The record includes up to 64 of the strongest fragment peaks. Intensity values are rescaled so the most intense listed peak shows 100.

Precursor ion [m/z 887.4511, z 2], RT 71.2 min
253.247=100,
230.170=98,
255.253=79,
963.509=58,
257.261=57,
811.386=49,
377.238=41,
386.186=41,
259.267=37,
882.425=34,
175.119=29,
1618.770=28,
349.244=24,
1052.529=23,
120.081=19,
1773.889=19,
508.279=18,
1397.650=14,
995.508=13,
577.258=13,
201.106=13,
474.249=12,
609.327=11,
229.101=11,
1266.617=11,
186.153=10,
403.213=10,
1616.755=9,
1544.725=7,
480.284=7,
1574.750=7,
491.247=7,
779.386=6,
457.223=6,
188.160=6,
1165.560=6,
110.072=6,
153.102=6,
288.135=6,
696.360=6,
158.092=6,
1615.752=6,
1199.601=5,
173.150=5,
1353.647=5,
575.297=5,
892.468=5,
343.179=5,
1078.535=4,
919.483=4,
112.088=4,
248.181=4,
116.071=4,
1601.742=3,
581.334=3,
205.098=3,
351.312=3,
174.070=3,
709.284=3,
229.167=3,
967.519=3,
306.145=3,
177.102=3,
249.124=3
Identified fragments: 175.119 y1 +R; 403.213 y3 +PM; 474.249 y4 +A; 575.297 y5 +T; 779.386 y7 +GF; 892.468 y8 +L; 963.509 y9 +A; 1078.535 y10 +D; 1165.560 y11 +S; 1266.617 y12 +T; 1397.650 y13 +M; 377.238 b1 +[+229.1629]-F; 508.279 b2 +M; 609.327 b3 +T; 696.360 b4 +S; 811.386 b5 +D; 882.425 b6 +A; 995.508 b7 +L; 1052.529 b8 +G; 1199.601 b9 +F; 158.092 y1-NH3; 386.186 y3-NH3; 457.223 y4-NH3; 349.244 a1; 480.284 a2; 581.334 a3; 1773.889 precursor; 177.102 int GF-CO; 201.106 int PM-CO; 205.098 int GF; 229.101 int PM; 249.124 int FT; 288.135 int GFT-H2O; 306.145 int GFT; 112.088 immonium R-NH3; 120.081 immonium F; 230.170 whole tag
Leading candidate: [+229.1629]-FMTSDALGFTAPMR - 99%
Modifications: a TMT 6/10/11-plex tag on the N-terminus
Calculated monoisotopic mass: 1772.8793 Da
Error: +4.7 ppm
Explained intensity: 60%
Measured neutral mass: 1772.888 Da
Residues whose order the peaks leave open: P12-M13

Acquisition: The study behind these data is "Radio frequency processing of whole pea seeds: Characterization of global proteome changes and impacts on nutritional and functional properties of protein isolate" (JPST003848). Organism(s): Lathyrus oleraceus subsp. oleraceus. Sample conditions: material: seed protein isolate. Proteins were digested with trypsin. Analysis was carried out on Q Exactive.